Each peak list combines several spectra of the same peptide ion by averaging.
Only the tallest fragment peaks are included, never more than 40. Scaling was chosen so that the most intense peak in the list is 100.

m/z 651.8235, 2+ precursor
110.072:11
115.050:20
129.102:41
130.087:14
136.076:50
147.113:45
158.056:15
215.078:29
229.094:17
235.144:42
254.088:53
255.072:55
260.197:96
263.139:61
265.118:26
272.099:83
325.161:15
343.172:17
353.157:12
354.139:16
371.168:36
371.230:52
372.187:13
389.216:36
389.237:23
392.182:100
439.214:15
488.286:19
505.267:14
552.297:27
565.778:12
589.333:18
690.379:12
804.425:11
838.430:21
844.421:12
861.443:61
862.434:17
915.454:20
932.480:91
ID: [Carbamyl]-NGGVAGNTTVNQK - 99%
Formula: C51H87N19O21
Matched intensity: 56%
Bond coverage: 11 of 12
Protein match: Antigen 43 (flu, P39180)
Protein's organism: Escherichia coli
Residues the ladder does not order: N11-Q12
Fragment matches:
int GG 115.05
y1-H2O 129.10
y1-NH3 130.09
y1 147.11
b1 158.06
b2 215.08
b3-H2O 254.09
b3-NH3 255.07
b3 272.10
a4 343.17
b4-H2O 353.16
b4-NH3 354.14
b4 371.17
y3-NH3 372.19
y3 389.22
y4 488.29
y5 589.33
y6 690.38
y7 804.43
y8-NH3 844.42
y8 861.44
y8 13C 862.43
y9-NH3 915.45
y9 932.48

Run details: This sample is of Escherichia coli origin. Fragmentation method: HCD.